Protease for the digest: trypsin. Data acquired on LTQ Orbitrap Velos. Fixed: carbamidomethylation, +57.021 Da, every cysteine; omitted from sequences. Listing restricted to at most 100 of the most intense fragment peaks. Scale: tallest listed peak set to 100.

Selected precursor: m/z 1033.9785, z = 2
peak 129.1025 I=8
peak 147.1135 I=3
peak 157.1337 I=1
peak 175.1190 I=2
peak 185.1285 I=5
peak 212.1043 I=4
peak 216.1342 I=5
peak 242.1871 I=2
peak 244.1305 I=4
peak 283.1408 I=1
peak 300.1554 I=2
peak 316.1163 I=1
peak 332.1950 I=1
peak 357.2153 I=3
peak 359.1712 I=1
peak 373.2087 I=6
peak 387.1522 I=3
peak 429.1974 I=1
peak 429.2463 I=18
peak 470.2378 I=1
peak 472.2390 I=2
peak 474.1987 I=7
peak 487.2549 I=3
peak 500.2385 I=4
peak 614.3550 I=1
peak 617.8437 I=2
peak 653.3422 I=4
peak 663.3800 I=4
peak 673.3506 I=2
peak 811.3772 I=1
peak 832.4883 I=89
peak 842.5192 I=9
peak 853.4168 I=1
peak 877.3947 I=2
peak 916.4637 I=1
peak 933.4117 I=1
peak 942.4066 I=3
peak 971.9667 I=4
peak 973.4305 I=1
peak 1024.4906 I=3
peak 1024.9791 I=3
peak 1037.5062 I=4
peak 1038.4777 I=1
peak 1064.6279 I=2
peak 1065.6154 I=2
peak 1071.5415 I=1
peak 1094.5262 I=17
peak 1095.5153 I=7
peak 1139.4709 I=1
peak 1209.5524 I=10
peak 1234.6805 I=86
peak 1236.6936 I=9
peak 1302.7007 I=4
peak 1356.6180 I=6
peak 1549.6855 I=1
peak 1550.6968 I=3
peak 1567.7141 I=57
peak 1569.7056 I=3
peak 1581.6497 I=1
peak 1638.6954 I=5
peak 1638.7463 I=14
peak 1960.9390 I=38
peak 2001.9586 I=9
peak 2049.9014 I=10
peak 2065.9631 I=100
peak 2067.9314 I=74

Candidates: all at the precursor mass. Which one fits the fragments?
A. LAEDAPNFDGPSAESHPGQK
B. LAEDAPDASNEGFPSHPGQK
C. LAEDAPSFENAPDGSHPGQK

A, LAEDAPNFDGPSAESHPGQK.

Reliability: 99%
Assigned peaks:
147.1135  y1
332.1950  y3
429.2463  y4
653.3422  y6
853.4168  y8
1037.5062  y10
1094.5262  y11
1209.5524  y12
1356.6180  y13
1567.7141  y15
1638.7463  y16
877.3947  y17++
185.1285  b2
429.1974  b4
500.2385  b5
973.4305  b9
1638.6954  b16
129.1025  y1-H2O
1549.6855  y15-H2O
1550.6968  y15-NH3
811.3772  y16-NH3++
933.4117  y18-NH3++
157.1337  a2
472.2390  a5
1024.9791  precursor-H2O++
283.1408  int APN
316.1163  int AED
359.1712  int PNF
387.1522  int AEDA
474.1987  int PNFD